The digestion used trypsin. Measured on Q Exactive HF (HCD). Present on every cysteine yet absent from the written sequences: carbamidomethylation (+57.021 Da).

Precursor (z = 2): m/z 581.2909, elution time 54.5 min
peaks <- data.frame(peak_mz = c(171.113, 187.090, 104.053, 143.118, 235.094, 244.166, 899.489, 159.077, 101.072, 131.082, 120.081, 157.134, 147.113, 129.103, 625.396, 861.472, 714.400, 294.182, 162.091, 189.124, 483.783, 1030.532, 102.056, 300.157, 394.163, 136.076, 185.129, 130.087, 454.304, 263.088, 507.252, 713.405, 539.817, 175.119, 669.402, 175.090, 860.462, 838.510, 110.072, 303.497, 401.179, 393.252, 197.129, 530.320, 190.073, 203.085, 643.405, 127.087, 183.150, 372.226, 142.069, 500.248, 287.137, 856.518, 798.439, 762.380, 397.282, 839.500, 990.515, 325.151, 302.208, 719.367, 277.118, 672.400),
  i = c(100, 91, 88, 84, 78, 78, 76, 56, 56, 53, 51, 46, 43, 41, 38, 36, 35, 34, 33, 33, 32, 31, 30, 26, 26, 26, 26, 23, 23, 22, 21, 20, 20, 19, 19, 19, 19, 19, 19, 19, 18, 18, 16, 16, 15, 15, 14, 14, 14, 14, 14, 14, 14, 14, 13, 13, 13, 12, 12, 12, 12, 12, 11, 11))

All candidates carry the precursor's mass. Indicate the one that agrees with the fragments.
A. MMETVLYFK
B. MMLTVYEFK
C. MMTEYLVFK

Answer: C

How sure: secure
Annotated peaks: 104.053 imm(M), 235.094 a2+, 899.489 y7+, 120.081 imm(F), 147.113 y1+, 129.103 y1-H2O+, 294.182 y2+, 1030.532 y8+, 102.056 imm(E), 394.163 int(TEY), 136.076 imm(Y), 130.087 y1-NH3+, 263.088 b2+, 507.252 y8-NH3++, 669.402 y5+, 393.252 y3+, 798.439 y6+